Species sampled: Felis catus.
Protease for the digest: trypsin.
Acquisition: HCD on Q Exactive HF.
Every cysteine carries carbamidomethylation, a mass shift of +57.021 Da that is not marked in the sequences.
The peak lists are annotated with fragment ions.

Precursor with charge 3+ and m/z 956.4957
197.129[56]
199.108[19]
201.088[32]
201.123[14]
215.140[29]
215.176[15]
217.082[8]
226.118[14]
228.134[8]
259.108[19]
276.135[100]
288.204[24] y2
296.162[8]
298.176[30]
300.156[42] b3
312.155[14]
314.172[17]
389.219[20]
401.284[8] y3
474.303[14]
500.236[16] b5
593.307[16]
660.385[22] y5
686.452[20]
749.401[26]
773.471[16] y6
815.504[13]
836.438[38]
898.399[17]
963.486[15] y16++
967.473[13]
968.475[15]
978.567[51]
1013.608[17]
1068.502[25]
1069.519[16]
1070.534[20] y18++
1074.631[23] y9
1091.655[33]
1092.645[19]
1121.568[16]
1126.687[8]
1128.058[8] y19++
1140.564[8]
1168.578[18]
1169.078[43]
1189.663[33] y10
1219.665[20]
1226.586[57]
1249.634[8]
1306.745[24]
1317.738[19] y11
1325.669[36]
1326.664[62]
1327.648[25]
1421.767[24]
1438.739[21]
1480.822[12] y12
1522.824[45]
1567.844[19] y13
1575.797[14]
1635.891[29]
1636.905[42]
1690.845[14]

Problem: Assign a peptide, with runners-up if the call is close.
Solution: DAIAELDTLNEDSYKDSTLIMQLLR, 0.99

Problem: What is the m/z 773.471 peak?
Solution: m/z 773.471 corresponds to y6, i.e. the last 6 residues (IMQLLR), charge 1+.

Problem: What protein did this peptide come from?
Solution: 14-3-3 domain-containing protein (YWHAG, A0ABI7WEA2), residues 203 to 227 (not unique: other genes encoding it, 1).

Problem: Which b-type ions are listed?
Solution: b3 and b5.